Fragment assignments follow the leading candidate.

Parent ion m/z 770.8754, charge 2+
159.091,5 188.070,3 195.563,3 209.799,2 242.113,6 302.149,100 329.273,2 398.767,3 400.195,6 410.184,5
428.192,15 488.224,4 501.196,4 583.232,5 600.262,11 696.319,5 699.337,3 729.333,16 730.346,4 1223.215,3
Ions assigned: 302.149 y2 | 729.333 y6 | 428.192 PGSW internal | 242.113 PGS internal | 159.091 imm(W) | 488.224 y3 | 699.337 b7
Assignment: IVNGEDAIPGSWPW, 90%
PTMs: none; Theoretical neutral mass: 1539.7358 Da; Intensity explained: 72%; Bond coverage: 4 of 13; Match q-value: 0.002; Protein: Chymotrypsinogen B (Ctrb1, Q9CR35); Location: 34-47; Termini: one end was not made by the enzyme; Residues whose order the peaks leave open: I1-A7, P9-S11, P13-W14

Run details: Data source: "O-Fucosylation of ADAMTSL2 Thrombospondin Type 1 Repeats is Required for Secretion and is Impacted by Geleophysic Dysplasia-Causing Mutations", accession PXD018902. Biological source: Mus musculus. Sample details: strain: HEK293T (expression host); material: purified recombinant ADAMTSL2-Myc-6xHis protein. Protease: chymotrypsin. Acquisition details: instrument Q Exactive, fragmentation HCD.